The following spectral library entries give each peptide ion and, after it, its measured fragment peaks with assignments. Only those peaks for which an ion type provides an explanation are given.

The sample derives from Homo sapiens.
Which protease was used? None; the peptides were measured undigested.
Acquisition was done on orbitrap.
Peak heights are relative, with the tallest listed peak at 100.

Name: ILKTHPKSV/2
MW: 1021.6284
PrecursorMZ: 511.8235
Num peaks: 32
74.061 5 immonium T
84.082 21 immonium K-NH3
86.097 100 immonium L/I
110.072 19 immonium H
118.087 4 y1
187.109 3 y2-H2O
199.181 58 a2
205.119 16 y2
221.104 3 int. TH-H2O
226.156 31 int. PK
227.177 14 b2
239.114 7 int. TH
242.187 7 int. LK
313.188 3 int. PKS
333.213 5 y3
367.210 13 int. KTH
412.256 5 y4-H2O
430.267 45 y4
456.319 6 b4
464.262 3 int. KTHP
480.294 8 int. LKTH
549.319 6 y5-H2O
565.384 8 a5
567.326 9 y5
575.368 5 b5-H2O
593.378 17 b5
668.375 22 y6
778.463 3 y7-H2O
796.468 63 y7
818.525 7 b7
909.552 32 y8
1022.638 18 p
P(correct): 0.99